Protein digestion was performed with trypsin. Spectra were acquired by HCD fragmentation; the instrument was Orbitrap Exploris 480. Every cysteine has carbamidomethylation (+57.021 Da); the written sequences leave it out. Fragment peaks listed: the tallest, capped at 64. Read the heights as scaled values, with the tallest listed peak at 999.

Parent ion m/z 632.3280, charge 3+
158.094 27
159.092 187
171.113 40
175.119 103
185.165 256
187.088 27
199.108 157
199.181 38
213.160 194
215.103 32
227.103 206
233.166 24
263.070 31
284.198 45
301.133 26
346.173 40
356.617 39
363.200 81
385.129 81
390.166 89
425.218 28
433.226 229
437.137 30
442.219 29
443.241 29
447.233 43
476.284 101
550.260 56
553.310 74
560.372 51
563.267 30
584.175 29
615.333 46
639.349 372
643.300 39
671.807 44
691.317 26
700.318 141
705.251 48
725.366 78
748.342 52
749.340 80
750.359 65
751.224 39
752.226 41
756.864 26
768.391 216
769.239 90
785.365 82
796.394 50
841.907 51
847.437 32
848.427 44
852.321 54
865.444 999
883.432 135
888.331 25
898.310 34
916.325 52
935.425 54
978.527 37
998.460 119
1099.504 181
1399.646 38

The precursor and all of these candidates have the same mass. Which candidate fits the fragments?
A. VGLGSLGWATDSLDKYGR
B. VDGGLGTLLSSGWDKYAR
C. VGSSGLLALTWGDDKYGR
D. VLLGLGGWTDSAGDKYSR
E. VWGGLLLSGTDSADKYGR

VLLGLGGWTDSAGDKYSR, listed as D. b and y ions matched: 1 for A, 2 for B, 1 for C, 18 for D and 2 for E.

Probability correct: 0.99
Peak identities:
185.165  a2
213.160  b2
159.092  immonium W
1099.504  y10
700.318  y13^2+
883.432  y8
998.460  y9
175.119  y1
785.365  y15^2+
725.366  y6
553.310  y4
550.260  y10^2+
748.342  y14-17^2+
841.907  y16^2+
796.394  y7
284.198  int. LLG
671.807  y12^2+
643.300  y11^2+
1399.646  y13
442.219  y8^2+
425.218  y3
158.094  y1-17
756.864  y14^2+
301.133  int. GGW
691.317  y13-18^2+
Probably co-isolated: SSM(ox)DM(ox)QGFIPEYLSTR (3+), giving y3 363.200, b4 437.137, y4 476.284, b5 584.175, y5 639.349, y6 768.391, y7 865.444, b8 916.325, y8 978.527